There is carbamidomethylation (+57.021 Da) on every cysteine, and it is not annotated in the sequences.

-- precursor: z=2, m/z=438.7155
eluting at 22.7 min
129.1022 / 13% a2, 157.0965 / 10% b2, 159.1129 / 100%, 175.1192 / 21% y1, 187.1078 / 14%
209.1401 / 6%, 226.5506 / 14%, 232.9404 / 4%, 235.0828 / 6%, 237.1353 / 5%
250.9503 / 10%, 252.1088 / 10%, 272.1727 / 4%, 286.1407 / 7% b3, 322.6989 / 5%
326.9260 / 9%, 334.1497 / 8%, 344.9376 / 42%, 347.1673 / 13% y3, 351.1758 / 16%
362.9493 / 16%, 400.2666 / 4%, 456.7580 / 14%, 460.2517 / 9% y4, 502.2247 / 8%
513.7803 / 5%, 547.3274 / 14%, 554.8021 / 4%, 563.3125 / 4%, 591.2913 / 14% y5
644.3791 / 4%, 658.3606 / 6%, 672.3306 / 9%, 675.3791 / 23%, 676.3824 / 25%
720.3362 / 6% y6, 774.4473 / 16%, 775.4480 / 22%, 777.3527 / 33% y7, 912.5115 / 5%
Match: VGEMIGDR, probability 99%
Modifications: none; Monoisotopic mass: 875.4171 Da; Error: -0.7 ppm; Order taken from the database: G6-D7

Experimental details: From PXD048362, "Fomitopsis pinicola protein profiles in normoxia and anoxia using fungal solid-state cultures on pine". Organism: Fomitopsis pinicola. Enzymatic digestion was performed using trypsin. The measurements were made on Orbitrap Exploris 480.